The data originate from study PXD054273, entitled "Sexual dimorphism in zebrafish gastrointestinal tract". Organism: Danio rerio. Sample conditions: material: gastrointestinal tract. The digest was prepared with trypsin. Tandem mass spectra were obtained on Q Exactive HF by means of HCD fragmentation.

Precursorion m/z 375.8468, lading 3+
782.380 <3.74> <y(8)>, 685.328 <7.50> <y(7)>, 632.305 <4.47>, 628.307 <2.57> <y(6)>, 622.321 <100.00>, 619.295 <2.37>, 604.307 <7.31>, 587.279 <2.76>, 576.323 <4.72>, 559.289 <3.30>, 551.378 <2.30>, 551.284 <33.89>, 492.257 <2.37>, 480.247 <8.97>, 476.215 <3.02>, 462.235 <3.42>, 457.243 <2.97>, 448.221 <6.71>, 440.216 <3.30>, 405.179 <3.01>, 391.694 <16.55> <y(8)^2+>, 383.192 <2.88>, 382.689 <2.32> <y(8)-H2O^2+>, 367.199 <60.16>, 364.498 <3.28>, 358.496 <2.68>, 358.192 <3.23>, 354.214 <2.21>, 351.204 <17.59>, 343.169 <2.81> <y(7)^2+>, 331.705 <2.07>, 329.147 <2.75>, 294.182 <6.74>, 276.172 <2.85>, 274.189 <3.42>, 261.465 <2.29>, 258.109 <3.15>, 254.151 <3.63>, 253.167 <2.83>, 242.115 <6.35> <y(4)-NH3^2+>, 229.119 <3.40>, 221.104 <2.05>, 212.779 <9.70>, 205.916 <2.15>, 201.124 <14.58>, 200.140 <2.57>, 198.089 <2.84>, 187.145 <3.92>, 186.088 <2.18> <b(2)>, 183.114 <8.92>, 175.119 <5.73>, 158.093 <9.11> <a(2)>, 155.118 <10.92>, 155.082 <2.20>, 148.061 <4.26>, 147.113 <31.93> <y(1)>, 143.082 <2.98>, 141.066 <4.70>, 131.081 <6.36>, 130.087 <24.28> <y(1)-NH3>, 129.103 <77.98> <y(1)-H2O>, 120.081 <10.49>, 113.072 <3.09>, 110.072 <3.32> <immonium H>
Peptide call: NAGTPGAGHTDK
Chance of being right: 65%